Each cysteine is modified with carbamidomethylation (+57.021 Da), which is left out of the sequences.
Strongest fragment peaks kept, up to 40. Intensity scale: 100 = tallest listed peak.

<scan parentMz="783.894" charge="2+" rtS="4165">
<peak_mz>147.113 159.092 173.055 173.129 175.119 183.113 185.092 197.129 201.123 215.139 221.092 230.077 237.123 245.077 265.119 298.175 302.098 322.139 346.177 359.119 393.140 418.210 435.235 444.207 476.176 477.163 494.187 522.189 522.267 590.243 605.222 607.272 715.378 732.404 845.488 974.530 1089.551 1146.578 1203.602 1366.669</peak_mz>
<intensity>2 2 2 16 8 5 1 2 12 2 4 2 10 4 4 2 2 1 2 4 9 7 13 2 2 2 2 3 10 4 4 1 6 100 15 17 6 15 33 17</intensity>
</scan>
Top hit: VTYGGDEIPLSPYR
Confidence: confident, 99%
Chemical formula: C71H107N17O23
Theoretical neutral mass: 1565.7726 Da
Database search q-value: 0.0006
Protein match: Filamin B (FLNB, A0A5F5PVA4)
Protein positions: 1623-1636
Taxon: Equus caballus
Precursor neutral mass: 1565.773 Da
Termini: one end was not made by the enzyme
Fragment matches: internal GD (173.055); a(2) (173.129); y(1) (175.119); b(2)-H2O (183.113); internal SP (185.092); b(2) (201.123); internal YG (221.092); internal GGD (230.077); internal TY-CO (237.123); internal DE (245.077); internal TY (265.119); internal PLS (298.175); internal GDE (302.098); internal TYG (322.139); b(3)-H2O (346.177); internal GGDE (359.119); internal YGGD (393.140); y(3)-NH3 (418.210); y(3) (435.235); y(4) (522.267); y(6)-NH3 (715.378); y(6) (732.404); y(7) (845.488); y(8) (974.530); y(9) (1089.551); y(10) (1146.578); y(11) (1203.602); y(12) (1366.669)

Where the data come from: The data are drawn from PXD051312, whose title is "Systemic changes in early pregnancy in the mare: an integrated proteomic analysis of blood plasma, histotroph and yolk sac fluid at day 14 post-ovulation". Organism of origin: Equus caballus. Peptides were produced with trypsin as the protease. The data were collected using HCD fragmentation.